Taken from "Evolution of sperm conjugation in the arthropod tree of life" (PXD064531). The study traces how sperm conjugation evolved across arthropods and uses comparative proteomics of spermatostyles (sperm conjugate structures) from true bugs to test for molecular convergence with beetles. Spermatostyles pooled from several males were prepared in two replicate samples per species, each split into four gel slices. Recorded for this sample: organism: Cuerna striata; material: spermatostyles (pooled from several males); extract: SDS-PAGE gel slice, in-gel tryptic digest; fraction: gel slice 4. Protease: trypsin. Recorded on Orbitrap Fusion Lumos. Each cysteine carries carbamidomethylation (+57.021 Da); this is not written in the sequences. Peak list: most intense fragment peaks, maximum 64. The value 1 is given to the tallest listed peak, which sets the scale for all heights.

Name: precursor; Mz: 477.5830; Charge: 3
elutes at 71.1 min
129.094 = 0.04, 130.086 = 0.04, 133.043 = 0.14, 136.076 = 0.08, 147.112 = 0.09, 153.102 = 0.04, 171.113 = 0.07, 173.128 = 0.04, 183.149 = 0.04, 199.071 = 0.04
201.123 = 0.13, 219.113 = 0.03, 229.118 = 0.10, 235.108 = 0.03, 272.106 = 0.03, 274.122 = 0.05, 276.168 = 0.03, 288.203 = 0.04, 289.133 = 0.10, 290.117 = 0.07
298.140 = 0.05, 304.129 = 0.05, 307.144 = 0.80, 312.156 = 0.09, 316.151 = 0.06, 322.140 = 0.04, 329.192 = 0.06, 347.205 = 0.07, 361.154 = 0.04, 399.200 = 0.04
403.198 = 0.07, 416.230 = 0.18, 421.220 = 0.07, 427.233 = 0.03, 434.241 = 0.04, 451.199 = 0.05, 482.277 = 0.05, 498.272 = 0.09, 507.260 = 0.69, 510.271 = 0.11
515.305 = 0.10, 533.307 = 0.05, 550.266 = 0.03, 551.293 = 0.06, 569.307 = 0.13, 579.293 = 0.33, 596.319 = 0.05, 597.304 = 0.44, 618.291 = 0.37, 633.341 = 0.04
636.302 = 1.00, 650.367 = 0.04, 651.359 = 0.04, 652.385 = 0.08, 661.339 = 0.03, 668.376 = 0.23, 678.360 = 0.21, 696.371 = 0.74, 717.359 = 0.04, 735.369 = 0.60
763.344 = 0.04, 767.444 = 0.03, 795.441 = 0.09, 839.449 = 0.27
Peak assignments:
* 147.11 = y1
* 307.14 = y2
* 507.26 = y4
* 636.30 = y5
* 735.37 = y6
* 276.17 = b2
* 347.21 = b3
* 510.27 = b4
* 597.30 = b5
* 696.37 = b6
* 795.44 = b7
* 130.09 = y1-NH3
* 289.13 = y2-H2O
* 290.12 = y2-NH3
* 403.20 = y3-NH3
* 618.29 = y5-H2O
* 717.36 = y6-H2O
* 579.29 = b5-H2O
* 678.36 = b6-H2O
* 482.28 = a4
* 569.31 = a5
* 668.38 = a6
* 767.44 = a7
* 173.13 = internal SL-CO
* 201.12 = internal SL
* 219.11 = internal FA
* 229.12 = internal VE
* 235.11 = internal AY
* 274.12 = internal LC
* 298.14 = internal VES-H2O
* 304.13 = internal AYS-H2O
* 316.15 = internal VES
* 322.14 = internal AYS
* 361.15 = internal SLC
* 133.04 = imm C(cam)
* 136.08 = imm Y
Best match: KFAYSVVESLCK (prob. 99%)
Theoretical neutral mass: 1429.7275 Da; Explained intensity: 80%; Backbone bonds with an ion: 9 of 11; Neutral mass: 1429.727 Da